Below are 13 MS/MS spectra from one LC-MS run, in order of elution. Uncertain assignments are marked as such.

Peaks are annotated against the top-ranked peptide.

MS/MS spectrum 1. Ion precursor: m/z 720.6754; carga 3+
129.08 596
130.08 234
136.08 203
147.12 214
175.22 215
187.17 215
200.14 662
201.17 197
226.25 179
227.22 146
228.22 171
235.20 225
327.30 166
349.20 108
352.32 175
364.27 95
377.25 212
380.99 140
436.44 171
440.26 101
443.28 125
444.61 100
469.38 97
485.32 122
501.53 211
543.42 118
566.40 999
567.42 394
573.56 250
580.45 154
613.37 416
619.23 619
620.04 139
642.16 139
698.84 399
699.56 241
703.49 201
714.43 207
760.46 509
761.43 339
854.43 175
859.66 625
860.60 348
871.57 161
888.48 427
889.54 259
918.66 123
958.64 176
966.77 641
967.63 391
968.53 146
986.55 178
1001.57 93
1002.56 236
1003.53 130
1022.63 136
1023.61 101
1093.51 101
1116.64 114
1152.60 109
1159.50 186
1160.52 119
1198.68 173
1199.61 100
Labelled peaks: 175.22 [y1 +R] | 469.38 [y3 +FF] | 235.20 [y3++] | 566.40 [y4 +P] | 703.49 [y5 +H] | 352.32 [y5++] | 760.46 [y6 +G] | 380.99 [y6++] | 888.48 [y7 +Q] | 1001.57 [y8 +I] | 501.53 [y8++] | 1116.64 [y9 +D] | 859.66 [y15++] | 573.56 [y15+++] | 619.23 [y16+++ +H] | 443.28 [b4] | 1159.50 [b11] | 580.45 [b11++] | 871.57 [y7-NH3] | 567.42 [y4 iso1] | 889.54 [y7 iso1] | 1160.52 [b11 iso1]
Putative peptide: LGC[+31.9898]HPQTGFADIQGHPFFR
Assignment confidence: 0.35

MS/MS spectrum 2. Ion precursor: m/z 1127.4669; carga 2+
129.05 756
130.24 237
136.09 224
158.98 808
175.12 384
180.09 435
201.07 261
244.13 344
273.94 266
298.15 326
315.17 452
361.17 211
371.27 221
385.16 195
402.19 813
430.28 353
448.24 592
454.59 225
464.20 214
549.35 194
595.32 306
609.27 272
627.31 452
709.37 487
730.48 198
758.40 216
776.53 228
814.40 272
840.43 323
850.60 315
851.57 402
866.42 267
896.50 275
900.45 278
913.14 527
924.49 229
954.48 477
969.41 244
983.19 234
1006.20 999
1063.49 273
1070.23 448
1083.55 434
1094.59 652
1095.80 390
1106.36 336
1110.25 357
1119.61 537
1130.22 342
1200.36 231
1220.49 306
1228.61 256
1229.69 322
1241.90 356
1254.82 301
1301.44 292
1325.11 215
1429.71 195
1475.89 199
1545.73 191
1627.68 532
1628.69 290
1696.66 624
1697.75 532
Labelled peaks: 175.12 [y1 +R] | 361.17 [y2 +W] | 448.24 [y3 +S] | 595.32 [y4 +F] | 709.37 [y5 +N] | 1696.66 [y14] | 913.14 [y15++ +K] | 1006.20 [y16++ +W] | 129.05 [b2 +AG] | 244.13 [b3 +D] | 430.28 [b4 +W] | 758.40 [b7 +KCP] | 969.41 [b9 +NP] | 1545.73 [b14] | 402.19 [a4] | 730.48 [a7] | 1063.49 [y8-H2O or y17++] | 158.98 [Imm-W] | 1697.75 [y14 iso1]
Putative peptide: AGDWKCPNPTCE[-18.0106]NM[+15.9949]NFSWR
Assignment confidence: 0.20
Other candidates: AGDWKCPNPT[-18.0106]CENM[+15.9949]NFSWR (0.15)
Same sequence; the site is what is uncertain.

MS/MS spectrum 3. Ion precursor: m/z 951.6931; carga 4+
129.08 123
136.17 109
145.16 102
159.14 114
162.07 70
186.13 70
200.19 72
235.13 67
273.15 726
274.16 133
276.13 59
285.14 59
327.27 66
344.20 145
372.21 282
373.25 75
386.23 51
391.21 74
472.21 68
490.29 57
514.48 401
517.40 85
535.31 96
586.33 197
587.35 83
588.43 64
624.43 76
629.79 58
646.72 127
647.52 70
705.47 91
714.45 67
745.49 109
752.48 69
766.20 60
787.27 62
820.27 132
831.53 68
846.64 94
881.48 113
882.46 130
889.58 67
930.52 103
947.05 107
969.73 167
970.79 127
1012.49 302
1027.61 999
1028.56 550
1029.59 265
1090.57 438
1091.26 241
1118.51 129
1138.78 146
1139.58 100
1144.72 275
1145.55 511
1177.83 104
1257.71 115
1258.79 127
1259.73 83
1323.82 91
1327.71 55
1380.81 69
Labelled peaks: 276.13 [y2 +EK] | 517.40 [y4 +LQ] | 745.49 [y6 +VE] | 930.52 [y8 +GK] | 1027.61 [y9 +P] | 514.48 [y9++] | 1257.71 [y11 +MV] | 766.20 [y14++ +GSE] | 1258.79 [y24++] | 882.46 [y25+++ +E] | 1380.81 [y26++ +D] | 1012.49 [y29+++ +GCN] | 1090.57 [y31+++ +SF] | 1144.72 [y32+++ +Y] | 1177.83 [y33+++ +V] | 145.16 [b2 +SG] | 273.15 [b3 +Q] | 372.21 [b4 +V] | 535.31 [b5 +Y] | 129.08 [y1-H2O] | 386.23 [y3-H2O] | 344.20 [a4] | 947.05 [precursor-H2O++++] | 136.17 [Imm-Y] | 1028.56 [y9 iso1]
Putative peptide: SGQVYSFGCNDEGALGRDTSVEGSEMVPGKVELQEK with an M+1 precursor
Assignment confidence: 0.35

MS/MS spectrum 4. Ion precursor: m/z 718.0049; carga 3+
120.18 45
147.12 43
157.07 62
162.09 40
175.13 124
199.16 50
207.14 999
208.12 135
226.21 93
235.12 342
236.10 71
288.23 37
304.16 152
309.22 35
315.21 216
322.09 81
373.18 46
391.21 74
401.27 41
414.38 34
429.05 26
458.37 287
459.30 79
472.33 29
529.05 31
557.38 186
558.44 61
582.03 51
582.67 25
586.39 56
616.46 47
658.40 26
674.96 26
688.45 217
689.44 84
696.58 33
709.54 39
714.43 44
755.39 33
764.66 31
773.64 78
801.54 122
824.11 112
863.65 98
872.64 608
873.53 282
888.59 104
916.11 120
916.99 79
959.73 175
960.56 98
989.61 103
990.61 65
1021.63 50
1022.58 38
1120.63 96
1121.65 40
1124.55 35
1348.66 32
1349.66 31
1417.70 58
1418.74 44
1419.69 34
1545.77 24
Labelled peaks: 175.13 [y1 +R] | 288.23 [y2 +I] | 401.27 [y3 +L] | 458.37 [y4 +G] | 557.38 [y5 +V] | 688.45 [y6 +M] | 801.54 [y7 +L] | 888.59 [y8 +S] | 989.61 [y9 +T] | 1417.70 [y13] | 709.54 [y13++] | 1545.77 [y14 +Q] | 773.64 [y14++] | 824.11 [y15++ +T] | 872.64 [y16++ +P] | 916.11 [y17++ +S] | 959.73 [y18++ +S] | 235.12 [b2 +SF] | 322.09 [b3 +S] | 157.07 [y1-H2O] | 863.65 [y16-H2O++] | 304.16 [b3-H2O] | 391.21 [b4-H2O] | 207.14 [a2] | 120.18 [Imm-F] | 459.30 [y4 iso1] | 558.44 [y5 iso1] | 689.44 [y6 iso1] | 990.61 [y9 iso1] | 1418.74 [y13 iso1]
Putative peptide: SFSSPTQCS[-18.0106]H[+15.9949]CTSLMVGLIR
Assignment confidence: 0.40

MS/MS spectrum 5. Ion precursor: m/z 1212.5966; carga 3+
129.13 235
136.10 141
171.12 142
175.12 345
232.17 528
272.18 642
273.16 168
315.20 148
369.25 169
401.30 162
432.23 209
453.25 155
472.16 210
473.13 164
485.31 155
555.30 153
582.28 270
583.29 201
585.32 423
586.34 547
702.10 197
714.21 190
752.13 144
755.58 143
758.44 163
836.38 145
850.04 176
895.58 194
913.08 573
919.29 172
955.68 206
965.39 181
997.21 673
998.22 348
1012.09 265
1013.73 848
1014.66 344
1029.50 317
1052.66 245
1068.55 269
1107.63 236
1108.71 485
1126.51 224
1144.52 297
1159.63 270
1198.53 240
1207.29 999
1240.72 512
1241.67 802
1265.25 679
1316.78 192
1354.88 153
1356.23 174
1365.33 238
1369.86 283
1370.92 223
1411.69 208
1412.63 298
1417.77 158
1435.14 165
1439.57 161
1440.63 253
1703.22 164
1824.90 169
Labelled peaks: 175.12 [y1 +R] | 232.17 [y2 +G] | 453.25 [y8++] | 1068.55 [y9 +Y] | 1439.57 [y26++] | 1012.09 [y27+++ +R] | 758.44 [b6] | 895.58 [b7 +H] | 1013.73 [b18++] | 1126.51 [b20++ +PE] | 1316.78 [b12-H2O] | 1107.63 [b9 or y19++] | 136.10 [Imm-Y]
Putative peptide: LLLFDRHPDGVASVSFRDPEEADYCIQTLDGR with an M+1 precursor
Assignment confidence: 0.90

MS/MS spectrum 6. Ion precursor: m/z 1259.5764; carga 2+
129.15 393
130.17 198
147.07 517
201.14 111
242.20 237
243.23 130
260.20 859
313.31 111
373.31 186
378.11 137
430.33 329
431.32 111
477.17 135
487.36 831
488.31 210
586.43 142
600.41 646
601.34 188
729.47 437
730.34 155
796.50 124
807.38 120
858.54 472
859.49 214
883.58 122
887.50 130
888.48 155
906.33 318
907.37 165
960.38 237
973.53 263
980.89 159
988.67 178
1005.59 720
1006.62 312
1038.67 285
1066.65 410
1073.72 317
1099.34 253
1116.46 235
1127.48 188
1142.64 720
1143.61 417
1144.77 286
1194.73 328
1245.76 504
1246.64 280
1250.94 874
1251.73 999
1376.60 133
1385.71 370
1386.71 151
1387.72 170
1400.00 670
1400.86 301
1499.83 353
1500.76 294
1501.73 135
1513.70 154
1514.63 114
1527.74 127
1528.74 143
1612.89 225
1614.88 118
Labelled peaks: 147.07 [y1 +K] | 260.20 [y2 +L] | 373.31 [y3 +I] | 430.33 [y4 +G] | 487.36 [y5 +G] | 600.41 [y6 +L] | 729.47 [y7 +E] | 858.54 [y8 +E] | 1005.59 [y9 +F] | 1142.64 [y10 +H] | 1385.71 [y12 +NE] | 1499.83 [y13 +N] | 1612.89 [y14 +L] | 906.33 [b9] | 1376.60 [b13] | 1513.70 [b14 +H] | 1073.72 [b20++] | 129.15 [y1-H2O] | 242.20 [y2-H2O] | 1116.46 [b11-NH3] | 1250.94 [precursor-H2O++] | 431.32 [y4 iso1] | 488.31 [y5 iso1] | 601.34 [y6 iso1] | 730.34 [y7 iso1] | 859.49 [y8 iso1] | 907.37 [b9 iso1] | 1006.62 [y9 iso1] | 1143.61 [y10 iso1] | 1386.71 [y12 iso1] | 1500.76 [y13 iso1] | 1514.63 [b14 iso1]
Putative peptide: CIEVM[+15.9949]GD[-18.0106]GCLNNEHFEELGGILK
Assignment confidence: 0.20
Other candidates: CIE[-18.0106]VM[+15.9949]GDGCLNNEHFEELGGILK (0.15)
Same sequence; the site is what is uncertain.

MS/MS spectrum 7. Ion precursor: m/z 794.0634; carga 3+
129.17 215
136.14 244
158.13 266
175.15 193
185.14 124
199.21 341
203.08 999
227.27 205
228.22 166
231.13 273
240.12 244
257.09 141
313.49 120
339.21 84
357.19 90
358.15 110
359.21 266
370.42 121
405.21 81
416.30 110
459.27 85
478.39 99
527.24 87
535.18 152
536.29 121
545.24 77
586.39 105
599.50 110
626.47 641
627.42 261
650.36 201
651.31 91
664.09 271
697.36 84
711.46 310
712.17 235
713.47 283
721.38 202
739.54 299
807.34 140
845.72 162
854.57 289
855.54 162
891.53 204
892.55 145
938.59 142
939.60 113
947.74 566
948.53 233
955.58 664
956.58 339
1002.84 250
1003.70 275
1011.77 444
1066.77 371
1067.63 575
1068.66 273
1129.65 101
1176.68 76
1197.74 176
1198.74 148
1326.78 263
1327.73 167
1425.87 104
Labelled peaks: no assignments
Putative peptide: none found

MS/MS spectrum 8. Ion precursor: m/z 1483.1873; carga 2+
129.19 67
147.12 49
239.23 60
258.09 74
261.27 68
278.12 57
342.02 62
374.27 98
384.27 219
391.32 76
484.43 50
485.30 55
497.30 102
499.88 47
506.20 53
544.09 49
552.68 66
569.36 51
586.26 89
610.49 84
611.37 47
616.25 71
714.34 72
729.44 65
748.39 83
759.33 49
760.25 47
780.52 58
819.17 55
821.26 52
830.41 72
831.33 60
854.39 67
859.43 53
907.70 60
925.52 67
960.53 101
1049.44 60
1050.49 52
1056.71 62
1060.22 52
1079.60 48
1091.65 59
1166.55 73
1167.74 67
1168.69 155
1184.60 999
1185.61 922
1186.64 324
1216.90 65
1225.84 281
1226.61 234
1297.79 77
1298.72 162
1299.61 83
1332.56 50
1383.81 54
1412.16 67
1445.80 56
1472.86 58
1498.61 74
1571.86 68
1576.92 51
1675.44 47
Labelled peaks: 147.12 [y1 +K] | 261.27 [y2 +N] | 374.27 [y3 +I] | 616.25 [y5 +NQ] | 729.44 [y6 +L] | 830.41 [y7 +T] | 1298.72 [y11] | 1571.86 [y13 +SW] | 1049.44 [b10] | 129.19 [y1-H2O] | 485.30 [y4-NH3] | 1168.69 [y10-NH3] | 1299.61 [y11 iso1]
Putative peptide: VEMGTSSQNDVDMSWIPQ(+0.98)ETLNQINK
Assignment confidence: 0.40
Other candidates: VEMGTSSQNDVDMSWIPQETLNQINK with an M+1 precursor (0.20); VEMGTSSQ(+0.98)NDVDMSWIPQETLNQINK (0.05)

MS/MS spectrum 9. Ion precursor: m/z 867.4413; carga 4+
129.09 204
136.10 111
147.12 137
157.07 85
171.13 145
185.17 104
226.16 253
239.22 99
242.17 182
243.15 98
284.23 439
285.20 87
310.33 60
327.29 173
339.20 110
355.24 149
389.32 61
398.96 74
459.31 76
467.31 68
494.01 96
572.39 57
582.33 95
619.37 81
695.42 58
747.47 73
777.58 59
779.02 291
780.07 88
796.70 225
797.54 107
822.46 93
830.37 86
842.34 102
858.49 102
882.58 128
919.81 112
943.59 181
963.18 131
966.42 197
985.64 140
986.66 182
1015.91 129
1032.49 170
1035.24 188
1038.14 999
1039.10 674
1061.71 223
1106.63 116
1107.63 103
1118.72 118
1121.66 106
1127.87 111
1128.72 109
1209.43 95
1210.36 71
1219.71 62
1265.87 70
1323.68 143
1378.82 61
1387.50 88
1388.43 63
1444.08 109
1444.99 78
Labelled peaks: 147.12 [y1 +K] | 389.32 [y3 +LE] | 619.37 [y5 +TE] | 310.33 [y5++] | 747.47 [y6 +K] | 1106.63 [y9 +NNM] | 1219.71 [y10 +I] | 985.64 [y16++] | 1035.24 [y17++ +V] | 1127.87 [y19++ +GK] | 1209.43 [y20++ +Y] | 1265.87 [y21++ +L] | 882.58 [y22+++ +D] | 1387.50 [y23++ +Q] | 1444.08 [y24++ +I] | 963.18 [y24+++] | 1038.14 [y26+++ +PQ] | 1061.71 [y27+++ +A] | 171.13 [b2 +LG] | 284.23 [b3 +L] | 355.24 [b4 +A] | 129.09 [y1-H2O] | 327.29 [a4] | 136.10 [Imm-Y] | 1107.63 [y9 iso1]
Putative peptide: LGLAPQIQDLYGKVDFTEEEINNMKTELEK with an M+1 precursor
Assignment confidence: 0.45
Other candidates: LGLAPQIQ(+0.98)DLYGKVDFTEEEINNMKTELEK (0.20); LGLAPQ(+0.98)IQDLYGKVDFTEEEINNMKTELEK (0.05); LGLAPQIQDLYGKVDFTEEEIN(+0.98)NMKTELEK (0.05)

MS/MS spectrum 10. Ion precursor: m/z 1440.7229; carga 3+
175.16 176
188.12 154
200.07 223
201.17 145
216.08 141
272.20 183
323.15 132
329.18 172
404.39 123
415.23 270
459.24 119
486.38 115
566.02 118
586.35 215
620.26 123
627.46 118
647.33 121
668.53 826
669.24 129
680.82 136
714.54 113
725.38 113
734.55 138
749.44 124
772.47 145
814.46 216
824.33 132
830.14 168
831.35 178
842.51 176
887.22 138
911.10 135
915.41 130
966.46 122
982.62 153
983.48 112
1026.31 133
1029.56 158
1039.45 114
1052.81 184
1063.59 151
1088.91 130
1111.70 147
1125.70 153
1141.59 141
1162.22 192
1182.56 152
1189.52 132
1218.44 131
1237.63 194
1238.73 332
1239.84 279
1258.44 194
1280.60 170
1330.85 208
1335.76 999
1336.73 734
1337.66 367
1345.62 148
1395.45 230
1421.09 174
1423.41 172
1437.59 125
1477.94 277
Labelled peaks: 175.16 [y1 +R] | 272.20 [y2 +P] | 586.35 [y5 +SQV] | 714.54 [y6 +Q] | 415.23 [y7++ +D] | 1335.76 [y12] | 668.53 [y12++] | 915.41 [b9] | 647.33 [b7-H2O] | 1111.70 [b21-H2O++] | 1162.22 [b22-H2O++] | 1141.59 [y10 or b11] | 1238.73 [y11 or y23++] | 1336.73 [y12 iso1]
Putative peptide: GGHTNVVSYLLDYPNNVLSVPTTDVSQLPPPSQDQSQVPR with an M+1 precursor
Assignment confidence: 0.45
Other candidates: GGHTNVVSYLLDYPNNVLSVPTTDVSQLPPPSQ(+0.98)DQSQVPR (0.10); GGHTNVVSYLLDYPNNVLSVPTTDVSQLPPPSQDQ(+0.98)SQVPR (0.05); GGHTNVVSYLLDYPNN(+0.98)VLSVPTTDVSQLPPPSQDQSQVPR (0.05)

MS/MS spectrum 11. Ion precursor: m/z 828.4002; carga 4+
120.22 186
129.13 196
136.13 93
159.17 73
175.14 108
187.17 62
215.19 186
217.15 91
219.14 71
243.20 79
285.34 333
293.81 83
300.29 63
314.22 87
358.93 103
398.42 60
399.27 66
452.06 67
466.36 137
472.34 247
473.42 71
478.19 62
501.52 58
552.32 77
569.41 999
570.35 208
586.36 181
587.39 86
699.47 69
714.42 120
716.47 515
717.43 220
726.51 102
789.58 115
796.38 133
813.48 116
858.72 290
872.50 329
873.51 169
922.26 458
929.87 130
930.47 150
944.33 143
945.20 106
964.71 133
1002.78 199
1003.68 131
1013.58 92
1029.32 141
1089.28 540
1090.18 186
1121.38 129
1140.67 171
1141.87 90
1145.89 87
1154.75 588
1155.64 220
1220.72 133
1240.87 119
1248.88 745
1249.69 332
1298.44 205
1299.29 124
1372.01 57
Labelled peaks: 175.14 [y1 +R] | 472.34 [y4 +PIS] | 569.41 [y5 +P] | 285.34 [y5++] | 716.47 [y6 +F] | 358.93 [y6++] | 872.50 [y8 +GV] | 466.36 [b4] | 789.58 [b7 +PPE] | 452.06 [b8++ +L] | 501.52 [b9++ +V] | 1240.87 [b11 +E[-18.0106]Q] | 1089.28 [b19++] | 726.51 [b19+++] | 1154.75 [b20++ +M] | 1248.88 [b22++ +MG] | 1298.44 [b23++ +V] | 1372.01 [b24++ +F] | 552.32 [y5-NH3] | 699.47 [y6-NH3] | 120.22 [Imm-F] | 473.42 [y4 iso1] | 570.35 [y5 iso1] | 717.43 [y6 iso1] | 873.51 [y8 iso1]
Putative peptide: RVPLPPELVE[-18.0106]QFGHM[+15.9949]QCNCMMGVFPPISR
Assignment confidence: 0.20
Other candidates: RVPLPPELVE[-18.0106]QFGHMQCNCM[+15.9949]MGVFPPISR (0.15)
Same sequence; the site is what is uncertain.

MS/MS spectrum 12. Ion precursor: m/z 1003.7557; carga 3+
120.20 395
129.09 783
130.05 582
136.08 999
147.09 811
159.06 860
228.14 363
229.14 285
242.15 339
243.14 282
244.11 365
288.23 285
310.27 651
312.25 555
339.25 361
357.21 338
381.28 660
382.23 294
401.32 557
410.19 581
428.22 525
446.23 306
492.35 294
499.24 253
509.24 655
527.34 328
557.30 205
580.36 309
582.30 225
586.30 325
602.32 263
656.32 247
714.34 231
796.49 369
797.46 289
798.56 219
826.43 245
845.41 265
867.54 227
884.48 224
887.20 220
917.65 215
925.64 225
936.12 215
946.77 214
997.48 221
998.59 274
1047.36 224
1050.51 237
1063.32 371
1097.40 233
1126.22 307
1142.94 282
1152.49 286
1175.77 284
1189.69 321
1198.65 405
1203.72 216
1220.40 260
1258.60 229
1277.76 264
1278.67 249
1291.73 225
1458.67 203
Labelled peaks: 147.09 [y1 +K] | 310.27 [y2 +Y] | 381.28 [y3 +A] | 509.24 [y4 +Q] | 580.36 [y5 +A] | 1291.73 [y21++] | 288.23 [b3 +EGT] | 357.21 [b4 +S[-18.0106]] | 428.22 [b5 +A] | 527.34 [b6 +V] | 656.32 [b7 +E] | 997.48 [b10 +NLN] | 129.09 [y1-H2O] | 492.35 [y4-NH3] | 410.19 [b5-H2O] | 499.24 [b10++ or a6] | 120.20 [Imm-F] | 136.08 [Imm-Y] | 159.06 [Imm-W]
Putative peptide: EGTS[-18.0106]AVENLNEMQCM[+15.9949]WFQTECAQAYK
Assignment confidence: 0.15
Other candidates: EGTS[-18.0106]AVENLNEM[+15.9949]QCMWFQTECAQAYK (0.10); E[-18.0106]GTSAVENLNEM[+15.9949]QCMWFQTECAQAYK (0.05)
Same sequence; the site is what is uncertain.

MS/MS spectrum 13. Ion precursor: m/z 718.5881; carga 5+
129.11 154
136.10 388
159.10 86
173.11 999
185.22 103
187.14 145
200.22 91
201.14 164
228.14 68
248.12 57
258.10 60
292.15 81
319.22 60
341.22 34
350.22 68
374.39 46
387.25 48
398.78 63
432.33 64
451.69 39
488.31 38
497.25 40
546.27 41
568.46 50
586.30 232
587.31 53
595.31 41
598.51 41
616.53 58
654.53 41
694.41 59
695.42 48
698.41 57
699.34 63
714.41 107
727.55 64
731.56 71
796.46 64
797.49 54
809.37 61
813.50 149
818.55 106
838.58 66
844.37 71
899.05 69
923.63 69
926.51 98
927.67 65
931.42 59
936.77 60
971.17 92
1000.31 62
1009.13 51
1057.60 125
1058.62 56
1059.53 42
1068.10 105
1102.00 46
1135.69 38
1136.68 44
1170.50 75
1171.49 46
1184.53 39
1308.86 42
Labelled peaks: 248.12 [y2 +TK] | 319.22 [y3 +A] | 432.33 [y4 +L] | 616.53 [y6 +AI] | 731.56 [y7 +D] | 1057.60 [y11] | 586.30 [y12++ +L] | 654.53 [y13++ +H] | 818.55 [y23+++] | 971.17 [y27+++] | 1068.10 [y29+++ +YQ] | 201.14 [b2 +SL] | 258.10 [b3 +G] | 387.25 [b4 +E] | 1136.68 [b10] | 129.11 [y1-H2O] | 714.41 [y7-NH3] | 926.51 [y9-NH3] | 173.11 [a2] | 136.10 [Imm-Y] | 927.67 [y9-NH3 iso1] | 1058.62 [y11 iso1]
Putative peptide: SLGEYQCLLELHGFHQVQVVHLGGVLDAILATK with an M+1 precursor
Assignment confidence: 0.90

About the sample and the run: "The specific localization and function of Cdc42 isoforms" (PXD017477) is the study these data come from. The sample analysed here came from Homo sapiens. Digestion was done with trypsin. Spectra were acquired by HCD fragmentation; the instrument was Orbitrap Fusion. MS2 resolution: low (0.5 m/z tolerance).